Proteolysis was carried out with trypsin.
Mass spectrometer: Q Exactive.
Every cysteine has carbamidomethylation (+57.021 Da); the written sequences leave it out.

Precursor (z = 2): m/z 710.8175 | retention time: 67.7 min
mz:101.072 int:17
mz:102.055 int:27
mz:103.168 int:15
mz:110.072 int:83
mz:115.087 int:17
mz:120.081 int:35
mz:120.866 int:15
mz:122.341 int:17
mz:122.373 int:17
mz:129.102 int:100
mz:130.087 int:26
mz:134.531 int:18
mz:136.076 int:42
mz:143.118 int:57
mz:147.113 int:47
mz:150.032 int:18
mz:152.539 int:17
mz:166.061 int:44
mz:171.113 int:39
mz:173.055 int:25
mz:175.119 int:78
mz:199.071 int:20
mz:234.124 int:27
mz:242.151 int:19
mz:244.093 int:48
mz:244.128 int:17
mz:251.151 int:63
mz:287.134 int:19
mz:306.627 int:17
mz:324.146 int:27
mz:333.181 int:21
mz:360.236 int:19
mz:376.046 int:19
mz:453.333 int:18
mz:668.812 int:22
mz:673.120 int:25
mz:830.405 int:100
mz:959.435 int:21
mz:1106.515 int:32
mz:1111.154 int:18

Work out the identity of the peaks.
102.06  Imm-E
120.08  Imm-F
173.06  b(2)+
175.12  y(1)+
244.09  b(3)+
360.24  y(3)+
830.41  y(7)+
959.44  y(8)+
1106.52  y(9)+

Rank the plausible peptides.
1. DGAAFEPEEDGKR (confidence 0.99)

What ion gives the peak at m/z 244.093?
Peak m/z 244.093 -> b(3)+: the first 3 residues (DGA), charge 1+.

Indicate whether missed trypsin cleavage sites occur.
1, after K12.

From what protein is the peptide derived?
Aconitate hydratase B (acnB, A0A0H3LKS2), residues 207 to 219.

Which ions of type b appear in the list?
b2 and b3.